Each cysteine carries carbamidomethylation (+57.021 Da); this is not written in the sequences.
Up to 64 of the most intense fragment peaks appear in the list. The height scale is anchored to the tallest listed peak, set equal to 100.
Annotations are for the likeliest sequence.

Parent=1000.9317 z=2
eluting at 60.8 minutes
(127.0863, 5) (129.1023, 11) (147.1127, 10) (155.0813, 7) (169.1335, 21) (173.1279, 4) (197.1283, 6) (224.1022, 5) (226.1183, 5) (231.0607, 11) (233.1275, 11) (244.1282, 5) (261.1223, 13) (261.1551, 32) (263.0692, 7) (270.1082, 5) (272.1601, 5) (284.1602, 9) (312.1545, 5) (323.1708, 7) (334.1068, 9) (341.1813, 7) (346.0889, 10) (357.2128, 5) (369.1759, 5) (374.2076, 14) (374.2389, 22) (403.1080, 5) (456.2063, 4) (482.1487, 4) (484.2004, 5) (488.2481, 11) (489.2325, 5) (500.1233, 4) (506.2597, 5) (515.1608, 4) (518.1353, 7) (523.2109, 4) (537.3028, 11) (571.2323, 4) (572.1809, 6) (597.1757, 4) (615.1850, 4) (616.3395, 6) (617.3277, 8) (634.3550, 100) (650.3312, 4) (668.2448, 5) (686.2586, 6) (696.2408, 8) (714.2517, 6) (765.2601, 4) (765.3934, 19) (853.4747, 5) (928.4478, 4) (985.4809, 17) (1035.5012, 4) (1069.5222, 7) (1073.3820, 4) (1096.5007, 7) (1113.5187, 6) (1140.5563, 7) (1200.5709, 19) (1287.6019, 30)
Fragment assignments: 147.1127 -> y1; 261.1551 -> y2; 374.2389 -> y3; 537.3028 -> y4; 634.3550 -> y5; 765.3934 -> y6; 928.4478 -> y7; 985.4809 -> y8; 1200.5709 -> y10; 1287.6019 -> y11; 231.0607 -> b2; 346.0889 -> b3; 518.1353 -> b5; 615.1850 -> b6; 714.2517 -> b7; 129.1023 -> y1-H2O; 244.1282 -> y2-NH3; 357.2128 -> y3-NH3; 617.3277 -> y5-NH3; 1096.5007 -> y9-NH3; 500.1233 -> b5-H2O; 597.1757 -> b6-H2O; 696.2408 -> b7-H2O; 686.2586 -> a7; 127.0863 -> internal GP-CO; 155.0813 -> internal GP; 169.1335 -> internal PV-CO; 197.1283 -> internal PV; 233.1275 -> internal PY-CO; 261.1223 -> internal PY; 270.1082 -> internal DGP; 284.1602 -> internal PVS; 341.1813 -> internal GPVS; 369.1759 -> internal DGPV; 374.2076 -> internal PYL; 403.1080 -> internal DDDG; 488.2481 -> internal PYLN
Possible identities:
* DDDDGPVSSQGYMPYLNK | almost certain, 99%
PTMs: none | Formula: C85H125N21O33S | Monoisotopic mass: 1999.8469 Da | Error: +1.0 ppm | Share of listed intensity explained: 77% | Observed mass: 1999.849 Da

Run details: The material is from Homo sapiens. Recorded for this sample: clinical group: histologically normal; time: adult; material: B cells; extract: basic reversed-phase peptide fractionation; method: basic reversed-phase fractionation, LTQ Orbitrap Elite; fraction: 05. Cleaved with trypsin. These are HCD spectra.